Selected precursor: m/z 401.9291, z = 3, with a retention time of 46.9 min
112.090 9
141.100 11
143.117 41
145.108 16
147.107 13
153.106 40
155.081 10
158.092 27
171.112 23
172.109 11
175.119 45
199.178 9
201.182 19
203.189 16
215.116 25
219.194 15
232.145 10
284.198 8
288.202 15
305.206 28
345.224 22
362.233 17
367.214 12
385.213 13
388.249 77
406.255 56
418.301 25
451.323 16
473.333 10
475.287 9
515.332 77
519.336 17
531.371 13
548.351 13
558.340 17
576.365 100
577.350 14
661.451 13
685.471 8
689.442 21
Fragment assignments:
143.117: internal LG-CO
158.092: y1-NH3
171.112: internal LG
175.119: y1
215.116: y2-NH3
232.145: y2
284.198: internal LGI
345.224: y3
385.213: y4-NH3
406.255: b1
515.332: y5
519.336: b2
576.365: b3
661.451: a4
689.442: b4
Candidates, best first:
1. [iTRAQ8plex]-TLGILGLGR | possible
2. [iTRAQ8plex]-TLGIIGLGR | unlikely
These differ only by I and L, which have the same mass.
Measured neutral mass: 1202.765 Da

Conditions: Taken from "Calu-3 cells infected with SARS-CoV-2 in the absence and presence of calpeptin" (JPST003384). In terms of species, the sample is from Homo sapiens. Conditions of this sample: strain: Calu-3; material: cells. The enzyme used for digestion was trypsin. Spectra were acquired on TripleTOF 5600.